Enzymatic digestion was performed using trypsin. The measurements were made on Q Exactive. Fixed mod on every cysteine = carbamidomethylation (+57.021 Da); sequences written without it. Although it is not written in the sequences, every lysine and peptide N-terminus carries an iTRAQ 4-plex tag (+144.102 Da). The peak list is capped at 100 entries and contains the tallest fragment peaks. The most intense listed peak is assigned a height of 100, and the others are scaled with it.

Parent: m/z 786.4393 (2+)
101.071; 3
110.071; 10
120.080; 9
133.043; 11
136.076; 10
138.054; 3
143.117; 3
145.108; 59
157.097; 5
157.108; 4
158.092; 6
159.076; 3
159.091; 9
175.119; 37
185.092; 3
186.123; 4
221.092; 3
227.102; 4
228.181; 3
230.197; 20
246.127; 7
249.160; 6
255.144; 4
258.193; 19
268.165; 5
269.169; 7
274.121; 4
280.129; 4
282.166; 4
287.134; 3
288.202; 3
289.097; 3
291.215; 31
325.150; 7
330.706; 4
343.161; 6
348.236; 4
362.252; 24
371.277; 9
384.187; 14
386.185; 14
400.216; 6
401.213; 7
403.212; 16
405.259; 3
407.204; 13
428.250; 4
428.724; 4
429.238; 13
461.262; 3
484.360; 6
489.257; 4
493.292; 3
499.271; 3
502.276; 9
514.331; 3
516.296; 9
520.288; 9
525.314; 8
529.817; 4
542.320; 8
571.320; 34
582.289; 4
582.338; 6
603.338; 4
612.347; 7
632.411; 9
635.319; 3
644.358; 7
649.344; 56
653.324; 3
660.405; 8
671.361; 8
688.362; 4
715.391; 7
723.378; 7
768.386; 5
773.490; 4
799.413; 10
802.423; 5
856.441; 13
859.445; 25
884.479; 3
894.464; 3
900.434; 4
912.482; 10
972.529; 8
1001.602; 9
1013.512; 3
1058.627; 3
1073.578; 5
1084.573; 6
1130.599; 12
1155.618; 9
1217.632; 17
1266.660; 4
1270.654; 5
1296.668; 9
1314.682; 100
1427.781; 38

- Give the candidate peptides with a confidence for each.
  1. LPSGTLGSAQLPMR - 0.99

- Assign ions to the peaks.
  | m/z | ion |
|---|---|
| 101.071 | immonium Q |
| 145.108 | intact tag |
| 157.108 | y1-H2O |
| 158.092 | y1-NH3 |
| 175.119 | y1 |
| 230.197 | a1 |
| 258.193 | b1 |
| 287.134 | int. SAQ |
| 343.161 | int. PSGT |
| 386.185 | y3-NH3 |
| 400.216 | int. SAQL |
| 403.212 | y3 |
| 499.271 | y4-NH3 |
| 516.296 | y4 |
| 582.338 | b5-H2O |
| 644.358 | y5 |
| 715.391 | y6 |
| 802.423 | y7 |
| 859.445 | y8 |
| 972.529 | y9 |
| 1073.578 | y10 |
| 1130.599 | y11 |
| 1217.632 | y12 |
| 1296.668 | y13-H2O |
| 1314.682 | y13 |

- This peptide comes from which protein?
  Receptor accessory protein 6 (Reep6, D3YTR1), residues 416 to 429.

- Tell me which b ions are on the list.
  b1.

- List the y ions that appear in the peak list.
  y1, y3, y4, y5, y6, y7, y8, y9, y10, y11, y12 and y13.